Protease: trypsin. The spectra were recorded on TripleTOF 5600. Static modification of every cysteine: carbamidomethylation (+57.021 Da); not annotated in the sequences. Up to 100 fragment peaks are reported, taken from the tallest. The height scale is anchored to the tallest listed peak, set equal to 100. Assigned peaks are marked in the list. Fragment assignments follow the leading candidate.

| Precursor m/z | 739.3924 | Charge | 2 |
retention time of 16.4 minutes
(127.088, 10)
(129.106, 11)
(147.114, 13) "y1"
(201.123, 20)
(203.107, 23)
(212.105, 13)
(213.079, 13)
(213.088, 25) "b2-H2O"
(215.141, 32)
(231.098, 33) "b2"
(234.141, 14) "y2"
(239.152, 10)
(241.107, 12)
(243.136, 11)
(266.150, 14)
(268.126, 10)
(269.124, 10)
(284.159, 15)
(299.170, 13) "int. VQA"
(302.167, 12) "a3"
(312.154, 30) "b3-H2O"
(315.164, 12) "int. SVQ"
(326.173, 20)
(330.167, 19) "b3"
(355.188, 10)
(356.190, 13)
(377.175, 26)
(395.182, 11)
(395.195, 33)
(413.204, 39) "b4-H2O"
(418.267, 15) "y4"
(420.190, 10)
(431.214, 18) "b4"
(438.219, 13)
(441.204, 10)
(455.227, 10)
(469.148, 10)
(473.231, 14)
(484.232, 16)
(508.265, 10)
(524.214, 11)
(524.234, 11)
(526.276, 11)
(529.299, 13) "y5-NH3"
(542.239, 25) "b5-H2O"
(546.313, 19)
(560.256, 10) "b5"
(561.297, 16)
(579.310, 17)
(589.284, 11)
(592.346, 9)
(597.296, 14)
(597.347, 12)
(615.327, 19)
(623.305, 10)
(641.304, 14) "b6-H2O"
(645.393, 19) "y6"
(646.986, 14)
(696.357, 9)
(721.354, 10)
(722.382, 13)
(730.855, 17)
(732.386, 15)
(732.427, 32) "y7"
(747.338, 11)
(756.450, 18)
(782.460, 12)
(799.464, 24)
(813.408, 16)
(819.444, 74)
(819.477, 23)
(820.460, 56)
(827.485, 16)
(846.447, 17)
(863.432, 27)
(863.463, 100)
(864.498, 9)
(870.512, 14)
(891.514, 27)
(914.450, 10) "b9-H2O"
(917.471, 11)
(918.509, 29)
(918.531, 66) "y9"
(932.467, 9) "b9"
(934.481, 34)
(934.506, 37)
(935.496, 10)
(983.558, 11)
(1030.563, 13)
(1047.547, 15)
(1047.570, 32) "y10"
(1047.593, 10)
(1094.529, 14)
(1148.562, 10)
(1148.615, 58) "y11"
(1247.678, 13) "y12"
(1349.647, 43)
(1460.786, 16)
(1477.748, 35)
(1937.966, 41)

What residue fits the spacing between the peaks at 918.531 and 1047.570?
The two peaks differ by 129.039; this matches glutamate (E), residue mass 129.043.

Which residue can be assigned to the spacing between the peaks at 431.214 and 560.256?
The gap equals 129.042 and corresponds to glutamate (E), which has a residue mass of 129.043.

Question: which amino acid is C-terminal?
Lysine [K].

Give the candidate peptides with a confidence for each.
1. ETVTEVSSVQALSK (confident, 99%)

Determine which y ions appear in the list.
y1, y2, y4, y6, y7, y9, y10, y11 and y12.